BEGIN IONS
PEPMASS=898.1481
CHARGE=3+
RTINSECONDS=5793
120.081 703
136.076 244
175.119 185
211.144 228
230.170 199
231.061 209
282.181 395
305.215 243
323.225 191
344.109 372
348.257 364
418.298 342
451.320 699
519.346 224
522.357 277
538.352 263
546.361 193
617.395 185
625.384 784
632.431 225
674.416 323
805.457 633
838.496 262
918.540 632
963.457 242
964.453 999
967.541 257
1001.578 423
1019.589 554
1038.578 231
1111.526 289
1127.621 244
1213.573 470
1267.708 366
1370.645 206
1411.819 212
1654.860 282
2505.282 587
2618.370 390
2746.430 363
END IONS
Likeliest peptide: [+304.2071]-QLAGMITFTC[+57.0215]NLAENVSSK[+304.2071], 95%
Monoisotopic mass: 2691.4221 Da
Error: +0.1 ppm
Share of listed intensity explained: 49%
Bond coverage: 13 of 18
From protein: Conserved oligomeric Golgi complex subunit 4 (Cog4, A6IZ72)
Organism: Rattus norvegicus
Order taken from the database: Q1-L2, F8-T9, C10-L12, N15-V16
Annotated peaks: 451.32 [y1]; 538.35 [y2]; 625.38 [y3]; 838.50 [y5]; 967.54 [y6]; 1038.58 [y7]; 546.36 [b2]; 617.40 [b3]; 674.42 [b4]; 805.46 [b5]; 918.54 [b6]; 1019.59 [b7]; 1267.71 [b9]; 1654.86 [b12]; 1001.58 [b7-18]; 120.08 [Imm-F]; 305.22 [whole tag]

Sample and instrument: The origin of the sample is Rattus norvegicus. Experimental condition: material: hippocampus; time: aged (70 weeks old at start); tmt mix: ethanol gavage and water gavage rats; fraction: 5. The digestion used trypsin. MS instrument: Q Exactive HF.